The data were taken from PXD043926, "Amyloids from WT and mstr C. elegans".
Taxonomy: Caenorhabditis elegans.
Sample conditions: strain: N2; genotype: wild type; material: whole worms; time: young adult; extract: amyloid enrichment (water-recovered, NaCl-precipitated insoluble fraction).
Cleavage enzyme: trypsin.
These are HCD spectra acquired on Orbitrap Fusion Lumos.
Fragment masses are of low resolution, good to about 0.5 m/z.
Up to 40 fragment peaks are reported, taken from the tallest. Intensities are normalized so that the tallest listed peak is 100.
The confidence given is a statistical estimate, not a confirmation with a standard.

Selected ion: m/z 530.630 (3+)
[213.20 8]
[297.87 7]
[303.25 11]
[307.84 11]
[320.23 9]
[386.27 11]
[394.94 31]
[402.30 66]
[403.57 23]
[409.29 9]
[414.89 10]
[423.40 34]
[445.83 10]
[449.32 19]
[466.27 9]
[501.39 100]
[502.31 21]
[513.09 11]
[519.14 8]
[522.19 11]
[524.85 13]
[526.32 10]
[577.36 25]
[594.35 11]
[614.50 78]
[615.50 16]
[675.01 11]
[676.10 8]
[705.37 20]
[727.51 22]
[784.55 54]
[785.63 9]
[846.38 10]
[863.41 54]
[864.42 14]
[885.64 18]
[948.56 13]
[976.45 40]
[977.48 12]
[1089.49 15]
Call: RYEQQTGLLVVQR
Chance of being right: 99%
PTMs: none | Formula: C69H116N22O21 | Calculated mass: 1588.8685 Da | Explained intensity: 80% | Cleavages seen: 10 of 12 | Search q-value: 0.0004 | Source protein: Myosin-3 (myo-3, P12844) | Organism: Caenorhabditis elegans
Interpreted peaks: 501.39 (y4), 614.50 (y5), 402.30 (y3), 784.55 (y7), 863.41 (b7), 976.45 (b8), 423.40 (b7-H2O²⁺), 394.94 (b6-H2O²⁺), 577.36 (b4), 727.51 (y6), 502.31 (y4 M+1), 705.37 (b5), 449.32 (b3), 885.64 (y8), 615.50 (y5 M+1), 1089.49 (b9), 864.42 (b7 M+1), 524.85 (precursor-H2O³⁺), 977.48 (b8 M+1), 303.25 (y2), 307.84 (y5²⁺), 846.38 (b7-NH3), 320.23 (b2), 785.63 (y7 M+1)